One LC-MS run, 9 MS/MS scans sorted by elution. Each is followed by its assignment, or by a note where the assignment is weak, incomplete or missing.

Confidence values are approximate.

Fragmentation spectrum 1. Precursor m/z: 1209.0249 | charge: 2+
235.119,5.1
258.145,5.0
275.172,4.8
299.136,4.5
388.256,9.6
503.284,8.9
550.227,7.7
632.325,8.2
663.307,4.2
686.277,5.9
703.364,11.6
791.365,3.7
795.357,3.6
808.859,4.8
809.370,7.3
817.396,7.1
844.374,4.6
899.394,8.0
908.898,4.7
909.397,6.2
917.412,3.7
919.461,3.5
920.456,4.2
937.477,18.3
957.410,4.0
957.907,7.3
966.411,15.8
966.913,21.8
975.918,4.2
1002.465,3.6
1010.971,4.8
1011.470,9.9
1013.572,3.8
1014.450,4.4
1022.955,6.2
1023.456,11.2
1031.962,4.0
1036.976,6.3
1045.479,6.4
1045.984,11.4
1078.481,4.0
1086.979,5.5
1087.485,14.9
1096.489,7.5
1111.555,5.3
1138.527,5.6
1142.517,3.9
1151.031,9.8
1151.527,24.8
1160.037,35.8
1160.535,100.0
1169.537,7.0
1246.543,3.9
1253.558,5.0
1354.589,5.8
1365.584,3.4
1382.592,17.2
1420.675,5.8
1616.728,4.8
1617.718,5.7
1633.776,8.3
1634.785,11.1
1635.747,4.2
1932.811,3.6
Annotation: 275.172: y2 +QK, 388.256: y3 +L, 503.284: y4 +D, 632.325: y5 +E, 703.364: y6 +A, 937.477: y8 +PH, 1420.675: y12, 817.396: y14^2+ +GR, 1010.971: y18^2+, 258.145: y2-NH3, 919.461: y8-H2O, 920.456: y8-NH3, 1002.465: y18-NH3^2+, 1045.479: y19-H3PO4^2+, 299.136: b3-H3PO4, 686.277: b7-H3PO4, 899.394: b9-H3PO4, 1253.558: b12-H3PO4, 1382.592: b13-H3PO4, 808.859: b15-H3PO4^2+, 844.374: b16-H3PO4^2+, 908.898: b17-H3PO4^2+, 966.411: b18-H3PO4^2+, 1022.955: b19-H3PO4^2+, 1086.979: b20-H3PO4^2+, 1160.037: p-H3PO4^2+, 550.227: PHAED internal, 663.307: PHAEDL internal, 909.397: b17-H3PO4^2+ isotope, 966.913: b18-H3PO4^2+ isotope, 1011.470: y18^2+ isotope, 1023.456: b19-H3PO4^2+ isotope, 1045.984: y19-H3PO4^2+ isotope
Best match: TQS(+79.97)SGQDGRPQEEPHAEDLQK - good, 90%; or T(+79.97)QSSGQDGRPQEEPHAEDLQK - speculative, 5%
Elemental formula: C94H150N31O42P
Calculated mass: 2416.0292 Da
Intensity explained: 50%
Neutral mass: 2416.035 Da

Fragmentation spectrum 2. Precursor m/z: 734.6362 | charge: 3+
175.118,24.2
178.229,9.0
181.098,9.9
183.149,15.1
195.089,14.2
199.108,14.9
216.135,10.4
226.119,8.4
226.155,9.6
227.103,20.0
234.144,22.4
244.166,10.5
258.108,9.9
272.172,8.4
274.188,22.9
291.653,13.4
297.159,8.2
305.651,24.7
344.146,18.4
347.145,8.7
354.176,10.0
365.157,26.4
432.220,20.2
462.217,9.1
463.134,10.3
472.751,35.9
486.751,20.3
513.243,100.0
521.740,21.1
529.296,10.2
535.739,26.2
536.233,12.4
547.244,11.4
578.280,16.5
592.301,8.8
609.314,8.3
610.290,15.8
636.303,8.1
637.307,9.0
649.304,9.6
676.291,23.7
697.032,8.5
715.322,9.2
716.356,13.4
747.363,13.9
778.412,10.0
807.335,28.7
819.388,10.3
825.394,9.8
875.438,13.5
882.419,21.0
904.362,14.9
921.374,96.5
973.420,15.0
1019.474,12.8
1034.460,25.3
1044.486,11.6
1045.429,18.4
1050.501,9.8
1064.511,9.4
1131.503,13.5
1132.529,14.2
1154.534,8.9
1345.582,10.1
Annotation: 175.118: y1 +R, 432.220: y3 +QE, 547.244: y4 +D, 676.291: y5 +E, 807.335: y6 +M, 921.374: y7 +N, 1034.460: y8 +I, 1131.503: y9 +P, 904.362: y7-NH3, 747.363: y13-H3PO4^2+, 513.243: b5-H3PO4, 610.290: b6-H3PO4, 305.651: b6-H3PO4^2+, 354.176: b7-H3PO4^2+, 973.420: b9-H3PO4, 535.739: b10-H3PO4^2+, 649.304: b12-H3PO4^2+, 258.108: QE internal
Best match: SRDAT(+79.97)PPVS(+79.97)PINMEDQER - fair, 70%; or S(+79.97)RDATPPVS(+79.97)PINMEDQER - speculative, 25%
Neutral mass: 2200.887 Da

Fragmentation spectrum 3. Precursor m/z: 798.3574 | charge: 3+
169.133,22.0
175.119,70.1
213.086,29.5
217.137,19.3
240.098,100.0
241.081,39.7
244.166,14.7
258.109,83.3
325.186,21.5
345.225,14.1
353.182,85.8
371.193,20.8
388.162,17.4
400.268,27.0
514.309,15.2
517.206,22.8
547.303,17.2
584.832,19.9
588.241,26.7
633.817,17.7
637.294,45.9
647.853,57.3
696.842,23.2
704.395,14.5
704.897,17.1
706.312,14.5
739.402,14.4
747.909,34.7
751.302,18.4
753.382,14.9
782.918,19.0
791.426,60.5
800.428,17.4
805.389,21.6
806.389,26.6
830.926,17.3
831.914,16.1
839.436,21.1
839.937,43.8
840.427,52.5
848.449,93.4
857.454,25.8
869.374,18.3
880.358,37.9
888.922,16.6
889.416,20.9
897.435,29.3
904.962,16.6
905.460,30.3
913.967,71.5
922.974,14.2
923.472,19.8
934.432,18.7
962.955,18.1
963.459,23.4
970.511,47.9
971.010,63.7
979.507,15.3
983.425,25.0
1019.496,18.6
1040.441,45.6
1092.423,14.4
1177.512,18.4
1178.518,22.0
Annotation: 175.119: y1 +R, 400.268: y3 +PK, 514.309: y4 +N, 633.817: y11^2+, 258.109: b2 +EQ, 371.193: b3 +L, 584.832: y11-H3PO4^2+, 696.842: y13-H3PO4^2+, 753.382: y14-H3PO4^2+, 897.435: y17-H3PO4^2+, 962.955: y18-H3PO4^2+, 240.098: b2-H2O, 241.081: b2-NH3, 353.182: b3-H2O, 963.459: y18-H3PO4^2+ isotope
Best match: EQLMNSSLGS(+79.97)GTASLRS(+79.97)NPKR - speculative, 35%; or EQLMNSSLGS(+79.97)GT(+79.97)ASLRSNPKR - speculative, 30%; or EQLMNSSLGS(+79.97)GTAS(+79.97)LRSNPKR - speculative, 25%
Neutral mass: 2392.050 Da

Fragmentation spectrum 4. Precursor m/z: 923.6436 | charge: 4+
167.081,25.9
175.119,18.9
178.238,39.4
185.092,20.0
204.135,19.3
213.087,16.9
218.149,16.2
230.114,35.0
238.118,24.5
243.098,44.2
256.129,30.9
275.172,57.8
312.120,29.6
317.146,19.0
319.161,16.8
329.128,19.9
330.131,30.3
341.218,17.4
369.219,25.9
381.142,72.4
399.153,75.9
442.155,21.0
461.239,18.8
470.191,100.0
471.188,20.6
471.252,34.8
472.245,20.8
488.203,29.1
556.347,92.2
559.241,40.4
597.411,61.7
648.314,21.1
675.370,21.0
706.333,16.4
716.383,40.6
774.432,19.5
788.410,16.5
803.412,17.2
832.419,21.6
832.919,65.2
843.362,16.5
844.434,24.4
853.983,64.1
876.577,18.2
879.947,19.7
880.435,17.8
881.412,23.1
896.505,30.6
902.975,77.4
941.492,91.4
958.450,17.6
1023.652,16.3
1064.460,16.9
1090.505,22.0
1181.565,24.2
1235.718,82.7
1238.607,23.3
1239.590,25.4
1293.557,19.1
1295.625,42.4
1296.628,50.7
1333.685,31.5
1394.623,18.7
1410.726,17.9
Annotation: 218.149: y2 +AK, 275.172: y3 +G, 556.347: y6 +PAL, 716.383: y7 +C(+57.02), 844.434: y9 +GA, 941.492: y10 +P, 471.252: y10^2+, 881.412: y20^2+, 243.098: b2 +(+42.01)-AE, 330.131: b3 +S, 488.203: b5 +SA, 559.241: b6 +A, 1181.565: y14-H3PO4, 1238.607: y15-H3PO4, 1295.625: y16-H3PO4, 648.314: y16-H3PO4^2+, 832.419: y20-H3PO4^2+, 312.120: b3-H2O, 399.153: b4-H2O, 470.191: b5-H2O, 167.081: PS-H2O internal, 185.092: PS internal, 230.114: TQ internal, 238.118: PSA-H2O internal, 256.129: PSA internal, 317.146: SSAA internal, 329.128: AC(+57.02)P internal, 1296.628: y16-H3PO4 isotope
Best match: (+42.01)-AESSAATQS(+79.97)PSVSSSSSGAEPSALGGGGGS(+79.97)PGAC(+57.02)PALGAK - fair, 75%; or another sequence or form - speculative, 25%
Neutral mass: 3690.545 Da

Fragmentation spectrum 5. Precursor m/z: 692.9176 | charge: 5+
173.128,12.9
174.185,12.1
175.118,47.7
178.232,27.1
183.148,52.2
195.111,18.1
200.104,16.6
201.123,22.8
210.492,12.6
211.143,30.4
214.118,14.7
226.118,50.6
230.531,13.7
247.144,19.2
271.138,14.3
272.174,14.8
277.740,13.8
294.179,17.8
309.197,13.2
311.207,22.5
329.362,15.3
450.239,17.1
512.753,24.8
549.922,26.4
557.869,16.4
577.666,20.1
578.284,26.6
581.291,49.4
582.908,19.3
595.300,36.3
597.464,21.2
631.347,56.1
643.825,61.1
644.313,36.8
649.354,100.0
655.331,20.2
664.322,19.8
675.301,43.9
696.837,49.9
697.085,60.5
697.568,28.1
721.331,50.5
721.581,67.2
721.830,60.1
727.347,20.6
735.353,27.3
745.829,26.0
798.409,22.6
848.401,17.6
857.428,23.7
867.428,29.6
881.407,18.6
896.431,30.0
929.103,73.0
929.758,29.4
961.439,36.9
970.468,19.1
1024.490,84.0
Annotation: 175.118: y1 +R, 798.409: y6, 1024.490: y8 +PE, 512.753: y8^2+, 214.118: b3 +AAA, 271.138: b4 +G
Best match: AAAGPLPPIS(+79.97)ADTRDQFGS(+79.97)SHSLPEVQQHMR - speculative, 10%; or AAAGPLPPIS(+79.97)ADTRDQFGSS(+79.97)HSLPEVQQHMR - speculative, 10%; or AAAGPLPPISADTRDQFGS(+79.97)S(+79.97)HSLPEVQQHMR - speculative, 10%; or AAAGPLPPISADTRDQFGS(+79.97)SHS(+79.97)LPEVQQHMR - speculative, 5%; or another sequence or form - fair, 65%
Neutral mass: 3459.552 Da

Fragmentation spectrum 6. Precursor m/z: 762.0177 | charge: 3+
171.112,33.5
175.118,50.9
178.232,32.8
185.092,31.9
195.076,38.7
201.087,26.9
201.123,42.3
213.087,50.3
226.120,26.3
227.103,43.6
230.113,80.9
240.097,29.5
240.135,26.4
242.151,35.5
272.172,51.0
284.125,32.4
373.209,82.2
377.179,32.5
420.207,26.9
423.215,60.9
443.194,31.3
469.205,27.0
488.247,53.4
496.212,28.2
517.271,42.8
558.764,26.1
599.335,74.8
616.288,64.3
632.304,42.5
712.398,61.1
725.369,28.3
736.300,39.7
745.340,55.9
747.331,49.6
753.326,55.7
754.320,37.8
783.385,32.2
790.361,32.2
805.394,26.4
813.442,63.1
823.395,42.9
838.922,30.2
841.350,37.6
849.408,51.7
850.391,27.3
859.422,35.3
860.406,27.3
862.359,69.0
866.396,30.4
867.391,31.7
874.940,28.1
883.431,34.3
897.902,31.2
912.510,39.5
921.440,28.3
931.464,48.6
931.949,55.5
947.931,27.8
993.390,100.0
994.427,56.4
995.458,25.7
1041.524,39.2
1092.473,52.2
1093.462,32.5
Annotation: 373.209: y3 +PEK, 616.288: y5 +EN, 745.340: y6 +E, 897.902: y15^2+, 230.113: b2 +TQ, 377.179: b3 +F, 805.394: y14-H3PO4^2+, 213.087: b2-NH3
Best match: TQFLSPTQNES(+79.97)LLEENPEK - fair, 80%; or TQFLS(+79.97)PTQNESLLEENPEK - speculative, 5%; or another sequence or form - speculative, 15%
Neutral mass: 2283.031 Da

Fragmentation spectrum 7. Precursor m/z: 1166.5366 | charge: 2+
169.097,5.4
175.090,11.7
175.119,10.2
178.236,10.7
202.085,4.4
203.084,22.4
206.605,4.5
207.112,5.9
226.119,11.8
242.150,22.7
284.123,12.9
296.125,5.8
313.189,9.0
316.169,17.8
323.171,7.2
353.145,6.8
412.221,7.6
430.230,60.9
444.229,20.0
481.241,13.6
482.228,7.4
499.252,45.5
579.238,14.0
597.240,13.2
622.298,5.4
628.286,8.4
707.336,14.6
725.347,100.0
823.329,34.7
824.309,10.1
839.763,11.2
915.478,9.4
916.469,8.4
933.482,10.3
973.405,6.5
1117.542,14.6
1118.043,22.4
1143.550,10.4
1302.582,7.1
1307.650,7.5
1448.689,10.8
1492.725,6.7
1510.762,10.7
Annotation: 430.230: y4, 823.329: y7 +PES(+79.97), 203.084: b2 +MA, 316.169: b3 +I, 444.229: b4 +Q, 933.482: b8, 412.221: y4-H2O, 499.252: y5-H3PO4, 628.286: y6-H3PO4, 725.347: y7-H3PO4, 1448.689: y13-H3PO4, 915.478: b8-H2O, 916.469: b8-NH3, 1492.725: b13-NH3, 175.090: a2, 1117.542: p-H3PO4^2+, 242.150: IQ internal, 284.123: PGE internal, 313.189: AIQ internal, 1118.043: p-H3PO4^2+ isotope
Best match: MAIQVDKFNFESVPES(+79.97)PGEK - good, 90%
Elemental formula: C100H155N24O36PS
Calculated mass: 2331.0494 Da
Intensity explained: 69%
Neutral mass: 2331.059 Da

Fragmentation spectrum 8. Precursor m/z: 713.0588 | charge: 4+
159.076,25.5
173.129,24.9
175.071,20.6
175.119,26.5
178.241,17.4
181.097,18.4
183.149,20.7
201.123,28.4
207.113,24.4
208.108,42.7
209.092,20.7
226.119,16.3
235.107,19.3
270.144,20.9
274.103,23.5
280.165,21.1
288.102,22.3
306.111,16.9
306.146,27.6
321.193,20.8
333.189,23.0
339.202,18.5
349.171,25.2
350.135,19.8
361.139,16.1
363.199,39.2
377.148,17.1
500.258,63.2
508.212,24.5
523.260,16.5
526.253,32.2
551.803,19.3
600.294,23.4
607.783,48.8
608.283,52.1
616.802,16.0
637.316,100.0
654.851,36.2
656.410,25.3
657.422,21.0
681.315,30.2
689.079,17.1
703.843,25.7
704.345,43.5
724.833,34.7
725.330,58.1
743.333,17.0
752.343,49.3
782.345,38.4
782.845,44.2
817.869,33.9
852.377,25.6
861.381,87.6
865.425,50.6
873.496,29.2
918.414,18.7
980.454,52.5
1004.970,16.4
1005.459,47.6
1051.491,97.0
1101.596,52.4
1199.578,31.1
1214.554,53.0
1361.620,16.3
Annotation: 175.119: y1 +R, 363.199: y3 +TS, 500.258: y4 +H, 637.316: y5 +H, 752.343: y6 +D, 865.425: y7 +I, 980.454: y8 +D, 1051.491: y9 +A, 526.253: y9^2+, 1214.554: y10 +Y, 607.783: y10^2+, 1361.620: y11 +F, 681.315: y11^2+, 724.833: y12^2+ +S, 782.345: y13^2+ +D, 817.869: y14^2+ +A, 861.381: y15^2+ +S, 175.071: b2 +SS, 306.111: b3 +M, 377.148: b4 +A, 852.377: y15-H2O^2+, 288.102: b3-H2O, 743.333: b8-H3PO4, 159.076: AS internal, 173.129: IS-CO internal, 201.123: IS internal, 207.113: SF-CO internal, 235.107: SF internal, 274.103: SAD internal, 350.135: DSF internal, 608.283: y10^2+ isotope, 725.330: y12^2+ isotope, 782.845: y13^2+ isotope
Best match: SSMASS(+79.97)PISSISADSFYADIDHHTSR - fair, 80%; or SSMAS(+79.97)SPISSISADSFYADIDHHTSR - speculative, 5%; or SSMASSPIS(+79.97)SISADSFYADIDHHTSR - speculative, 5%
Neutral mass: 2848.206 Da

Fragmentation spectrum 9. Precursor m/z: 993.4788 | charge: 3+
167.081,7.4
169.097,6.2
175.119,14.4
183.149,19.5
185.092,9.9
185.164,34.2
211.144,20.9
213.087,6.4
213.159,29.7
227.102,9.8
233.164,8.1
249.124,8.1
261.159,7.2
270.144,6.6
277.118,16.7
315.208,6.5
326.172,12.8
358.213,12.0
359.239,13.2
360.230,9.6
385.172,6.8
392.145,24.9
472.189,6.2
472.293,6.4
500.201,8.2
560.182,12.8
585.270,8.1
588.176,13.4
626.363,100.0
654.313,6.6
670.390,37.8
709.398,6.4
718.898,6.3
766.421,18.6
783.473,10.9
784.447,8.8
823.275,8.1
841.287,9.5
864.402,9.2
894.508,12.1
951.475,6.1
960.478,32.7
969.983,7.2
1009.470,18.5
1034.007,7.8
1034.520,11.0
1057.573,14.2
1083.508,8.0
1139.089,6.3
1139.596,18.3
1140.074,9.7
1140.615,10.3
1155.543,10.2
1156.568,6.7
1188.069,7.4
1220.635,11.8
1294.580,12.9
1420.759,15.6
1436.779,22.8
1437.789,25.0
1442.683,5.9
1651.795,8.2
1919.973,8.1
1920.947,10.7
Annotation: 175.119: y1 +R, 472.293: y4 +PTV, 626.363: y6 +PG, 864.402: y8 +GT(+79.97), 1155.543: y10 +YK, 1009.470: y18^2+, 1188.069: y21^2+ +PLF, 213.159: b2 +VL, 360.230: b3 +F, 358.213: y3-NH3, 709.398: y7-H3PO4, 766.421: y8-H3PO4, 894.508: y9-H3PO4, 1057.573: y10-H3PO4, 1220.635: y11-H3PO4, 1420.759: y13-H3PO4, 1919.973: y18-H3PO4, 960.478: y18-H3PO4^2+, 1034.007: y19-H3PO4^2+, 1139.089: y21-H3PO4^2+, 1442.683: b13-H2O, 185.164: a2, 169.097: PA internal, 183.149: PL-CO internal, 185.092: DP-CO internal, 211.144: PL internal, 213.087: DP internal, 233.164: LF-CO internal, 249.124: FE-CO internal, 261.159: LF internal, 270.144: PAT internal, 277.118: FE internal, 326.172: DPL internal, 385.172: PATD internal, 392.145: FED internal, 500.201: PATDD internal
Best match: VLFEDPLFPATDDSLYYKGT(+79.97)PGPTVR - firm, 99%
Elemental formula: C135H201N30O44P
Calculated mass: 2977.4151 Da
Intensity explained: 63%
Neutral mass: 2977.415 Da

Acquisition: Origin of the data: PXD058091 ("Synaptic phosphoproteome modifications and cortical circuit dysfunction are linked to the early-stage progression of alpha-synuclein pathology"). Species: Mus musculus. Recorded for this sample: strain: C57; material: sensorimotor cortex homogenate; treatment: alpha-synuclein preformed fibrils; time: 3 months post-injection; extract: phosphopeptide enrichment (PolyMAC). The peptides result from digestion with trypsin. Data were collected with HCD fragmentation on Orbitrap Fusion Lumos.